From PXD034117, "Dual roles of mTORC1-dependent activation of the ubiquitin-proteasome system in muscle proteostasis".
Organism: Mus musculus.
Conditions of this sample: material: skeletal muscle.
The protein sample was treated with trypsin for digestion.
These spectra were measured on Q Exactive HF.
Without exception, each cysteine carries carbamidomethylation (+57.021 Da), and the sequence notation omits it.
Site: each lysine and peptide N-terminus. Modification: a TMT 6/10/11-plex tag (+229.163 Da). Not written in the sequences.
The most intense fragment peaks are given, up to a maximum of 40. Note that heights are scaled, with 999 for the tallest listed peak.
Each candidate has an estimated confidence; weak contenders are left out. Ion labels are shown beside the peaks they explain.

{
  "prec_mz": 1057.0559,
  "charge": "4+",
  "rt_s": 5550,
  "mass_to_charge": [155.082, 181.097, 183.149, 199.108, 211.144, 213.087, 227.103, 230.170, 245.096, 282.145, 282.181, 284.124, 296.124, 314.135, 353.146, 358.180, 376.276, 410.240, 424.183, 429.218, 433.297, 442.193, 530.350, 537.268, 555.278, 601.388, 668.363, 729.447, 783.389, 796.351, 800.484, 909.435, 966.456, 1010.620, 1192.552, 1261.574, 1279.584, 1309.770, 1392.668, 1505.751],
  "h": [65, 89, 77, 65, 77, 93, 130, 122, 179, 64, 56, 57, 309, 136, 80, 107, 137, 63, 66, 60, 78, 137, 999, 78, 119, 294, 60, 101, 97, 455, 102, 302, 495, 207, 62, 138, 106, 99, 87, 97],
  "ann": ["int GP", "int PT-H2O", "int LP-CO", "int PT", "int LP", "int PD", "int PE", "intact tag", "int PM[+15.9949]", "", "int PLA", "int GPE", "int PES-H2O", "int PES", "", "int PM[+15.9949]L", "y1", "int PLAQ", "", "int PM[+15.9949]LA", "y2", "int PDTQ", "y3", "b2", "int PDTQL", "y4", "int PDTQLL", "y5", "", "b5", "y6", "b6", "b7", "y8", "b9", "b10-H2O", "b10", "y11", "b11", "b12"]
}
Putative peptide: FCSGDLGPESILPDTQLLDPM[+15.9949]LAEAPTTPLAQAPGK - strong, 90%
Bond coverage: 16 of 35
Source protein: Long-chain fatty acid transport protein 1 (Slc27a1, Q60714)
Position in protein: 203-238